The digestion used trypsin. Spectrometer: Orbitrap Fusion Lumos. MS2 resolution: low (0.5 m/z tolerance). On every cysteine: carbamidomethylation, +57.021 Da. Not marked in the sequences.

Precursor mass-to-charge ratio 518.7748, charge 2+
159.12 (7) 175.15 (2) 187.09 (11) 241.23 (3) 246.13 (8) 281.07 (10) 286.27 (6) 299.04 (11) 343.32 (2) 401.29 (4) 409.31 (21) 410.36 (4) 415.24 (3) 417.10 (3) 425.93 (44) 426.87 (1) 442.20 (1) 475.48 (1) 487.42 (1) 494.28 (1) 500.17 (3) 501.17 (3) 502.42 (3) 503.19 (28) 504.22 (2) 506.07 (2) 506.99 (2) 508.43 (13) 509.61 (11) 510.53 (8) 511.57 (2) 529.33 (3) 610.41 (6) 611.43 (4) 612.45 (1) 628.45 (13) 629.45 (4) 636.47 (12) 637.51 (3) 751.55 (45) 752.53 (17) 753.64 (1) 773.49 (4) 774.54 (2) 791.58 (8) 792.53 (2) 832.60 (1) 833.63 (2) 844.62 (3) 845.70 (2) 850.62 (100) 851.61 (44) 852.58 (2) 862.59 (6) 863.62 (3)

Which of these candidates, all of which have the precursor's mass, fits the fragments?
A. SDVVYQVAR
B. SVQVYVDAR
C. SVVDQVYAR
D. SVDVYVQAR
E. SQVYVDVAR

Answer: C
Totals of matched b and y ions: 7 for A, 8 for B, 16 for C, 10 for D and 5 for E.

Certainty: very high, 99%
Peaks accounted for: 187.09 is b2 | 246.13 is y2 | 286.27 is b3 | 401.29 is b4 | 409.31 is y3 | 410.36 is y3 isotope | 425.93 is y7++ | 508.43 is y4 | 529.33 is b5 | 610.41 is b6-H2O | 628.45 is b6 | 629.45 is b6 isotope | 636.47 is y5 | 637.51 is y5 isotope | 751.55 is y6 | 752.53 is y6 isotope | 773.49 is b7-H2O | 791.58 is b7 | 792.53 is b7 isotope | 844.62 is b8-H2O | 845.70 is b8-H2O isotope | 850.62 is y7 | 851.61 is y7 isotope | 862.59 is b8 | 863.62 is b8 isotope